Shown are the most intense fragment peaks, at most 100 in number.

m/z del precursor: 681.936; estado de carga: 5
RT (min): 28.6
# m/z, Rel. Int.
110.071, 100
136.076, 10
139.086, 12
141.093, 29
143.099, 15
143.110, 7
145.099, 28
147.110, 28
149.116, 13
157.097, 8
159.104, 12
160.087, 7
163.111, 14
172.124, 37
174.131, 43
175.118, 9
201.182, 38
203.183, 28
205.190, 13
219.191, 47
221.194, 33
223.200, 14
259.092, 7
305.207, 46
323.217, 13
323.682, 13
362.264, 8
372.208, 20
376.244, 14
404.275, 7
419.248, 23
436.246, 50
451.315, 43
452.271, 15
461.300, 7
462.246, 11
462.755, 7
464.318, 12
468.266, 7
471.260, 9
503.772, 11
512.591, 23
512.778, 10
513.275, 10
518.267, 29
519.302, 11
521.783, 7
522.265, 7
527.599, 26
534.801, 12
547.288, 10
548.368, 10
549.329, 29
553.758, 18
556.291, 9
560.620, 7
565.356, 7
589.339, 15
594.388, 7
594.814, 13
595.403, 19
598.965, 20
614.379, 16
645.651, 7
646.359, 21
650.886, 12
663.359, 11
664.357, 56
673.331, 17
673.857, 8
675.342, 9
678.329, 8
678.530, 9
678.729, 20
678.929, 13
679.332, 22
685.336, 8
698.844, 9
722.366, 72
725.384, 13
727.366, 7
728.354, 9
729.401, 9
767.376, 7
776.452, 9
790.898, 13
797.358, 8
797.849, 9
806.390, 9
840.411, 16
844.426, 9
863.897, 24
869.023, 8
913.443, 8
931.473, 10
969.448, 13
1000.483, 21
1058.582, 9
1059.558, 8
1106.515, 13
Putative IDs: {"[iTRAQ8plex]-NPALRPDC[Carbamidomethyl]TNHVDGTTFVHEDC[Carbamidomethyl]NK[iTRAQ8plex]": 0.99}
Modifications: an iTRAQ 8-plex tag on the N-terminus, carbamidomethylation on C8, carbamidomethylation on C22 and an iTRAQ 8-plex tag on K24 | Chemical formula: C129[13C]14H225N43[15N]2O47S2 | Calculated monoisotopic mass: 3404.6451 Da | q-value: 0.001
Labelled peaks: 451.315 -> y1+ | 565.356 -> y2+ | 725.384 -> y3+ | 840.411 -> y4+ | 969.448 -> y5+ | 1106.515 -> y6+ | 553.758 -> y6++ | 727.366 -> y9++ | 806.390 -> y11++ | 863.897 -> y12++ | 913.443 -> y13++ | 419.248 -> b1+ | 534.801 -> b7++ | 722.366 -> b10++ | 790.898 -> b11++ | 527.599 -> b11+++ | 560.620 -> b12+++ | 598.965 -> b13+++ | 685.336 -> b16+++ | 767.376 -> b18+++ | 678.329 -> prec-H2O^5 | 678.530 -> prec-NH3^5 | 110.071 -> H immonium | 678.729 -> prec-NH3^5 isotope | 678.929 -> prec-NH3^5 2nd isotope

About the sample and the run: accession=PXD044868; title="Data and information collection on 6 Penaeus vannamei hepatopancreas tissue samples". Biological source: Penaeus vannamei. Conditions of this sample: material: hepatopancreas; treatment: white spot syndrome virus infection; time: 12 h post infection. Digest: trypsin. Spectrometer: Q Exactive HF.